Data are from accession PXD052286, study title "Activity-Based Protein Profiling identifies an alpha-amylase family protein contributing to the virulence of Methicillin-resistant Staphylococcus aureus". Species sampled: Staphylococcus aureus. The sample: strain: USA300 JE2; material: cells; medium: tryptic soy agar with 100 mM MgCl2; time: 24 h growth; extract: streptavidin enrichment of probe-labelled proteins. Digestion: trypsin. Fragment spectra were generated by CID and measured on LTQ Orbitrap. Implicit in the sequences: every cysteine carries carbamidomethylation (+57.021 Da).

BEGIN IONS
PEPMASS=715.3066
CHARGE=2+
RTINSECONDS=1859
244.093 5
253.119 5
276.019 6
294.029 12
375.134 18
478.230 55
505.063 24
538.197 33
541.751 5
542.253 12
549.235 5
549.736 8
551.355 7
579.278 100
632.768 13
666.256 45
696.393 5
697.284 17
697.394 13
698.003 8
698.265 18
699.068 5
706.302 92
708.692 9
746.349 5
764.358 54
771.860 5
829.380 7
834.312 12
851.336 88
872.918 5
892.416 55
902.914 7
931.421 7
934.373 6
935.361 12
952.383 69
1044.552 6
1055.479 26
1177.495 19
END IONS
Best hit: NEMYQGQTPQSF
Match confidence: 99%
Close rivals: none found
Backbone bonds with an ion: 7 of 11; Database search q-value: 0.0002; Precursor neutral mass: 1428.599 Da; Cleavage: one end was not made by the enzyme; Order taken from the database: N1-E2, G6-Q7, P9-Q10, S11-F12
Fragment assignments: b2 at 244.093, y2 at 253.119, b3 at 375.134, y4 at 478.230, b4 at 538.197, y5 at 579.278, b5 at 666.256, parent-H2O++ at 706.302, y7-H2O at 746.349, y7 at 764.358, b7-NH3 at 834.312, b7 at 851.336, y8 at 892.416, b8-H2O at 934.373, b8-NH3 at 935.361, b8 at 952.383, y9 at 1055.479, b10 at 1177.495